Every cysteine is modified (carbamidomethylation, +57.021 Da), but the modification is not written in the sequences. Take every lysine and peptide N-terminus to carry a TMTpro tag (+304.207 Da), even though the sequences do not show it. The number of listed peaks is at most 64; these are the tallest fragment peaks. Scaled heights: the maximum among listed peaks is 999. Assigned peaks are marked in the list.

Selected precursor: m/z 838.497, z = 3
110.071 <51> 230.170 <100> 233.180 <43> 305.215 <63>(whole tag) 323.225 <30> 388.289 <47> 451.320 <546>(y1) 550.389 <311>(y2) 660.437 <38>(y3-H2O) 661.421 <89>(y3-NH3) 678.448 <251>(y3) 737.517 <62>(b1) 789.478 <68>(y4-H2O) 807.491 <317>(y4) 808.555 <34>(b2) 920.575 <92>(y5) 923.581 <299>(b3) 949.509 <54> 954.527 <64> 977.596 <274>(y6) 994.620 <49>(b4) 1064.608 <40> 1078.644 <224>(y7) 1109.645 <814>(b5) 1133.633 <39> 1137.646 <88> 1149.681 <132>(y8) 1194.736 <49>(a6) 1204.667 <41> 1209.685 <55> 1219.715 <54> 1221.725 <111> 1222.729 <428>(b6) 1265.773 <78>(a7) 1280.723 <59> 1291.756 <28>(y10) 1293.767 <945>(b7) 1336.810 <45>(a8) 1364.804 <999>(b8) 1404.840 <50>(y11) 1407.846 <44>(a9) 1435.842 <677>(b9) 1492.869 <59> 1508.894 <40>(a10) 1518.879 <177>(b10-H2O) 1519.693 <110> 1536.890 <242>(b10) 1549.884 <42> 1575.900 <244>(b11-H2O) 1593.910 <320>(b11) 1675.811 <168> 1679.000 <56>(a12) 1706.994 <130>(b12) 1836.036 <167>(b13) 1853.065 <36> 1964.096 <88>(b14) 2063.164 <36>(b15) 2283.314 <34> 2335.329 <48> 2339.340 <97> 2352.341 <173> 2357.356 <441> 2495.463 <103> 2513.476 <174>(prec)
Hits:
1) KADADLAAATGLEQVK | 0.99
Mods: only the fixed ones; Formula: C92[13C]21H192N22[15N]6O34; Calculated mass: 2512.4682 Da; Matched intensity: 80%; Bond coverage: 15 of 15; Order taken from the database: none

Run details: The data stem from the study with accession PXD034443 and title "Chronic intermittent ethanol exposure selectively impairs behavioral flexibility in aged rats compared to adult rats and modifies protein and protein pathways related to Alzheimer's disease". This one is from Rattus norvegicus. Sample details: material: hippocampus; time: young adult (8 weeks old at start); tmt mix: ethanol gavage and water gavage rats; fraction: 3. The peptides come from proteins digested with trypsin. Mass spectrometer used: Q Exactive HF.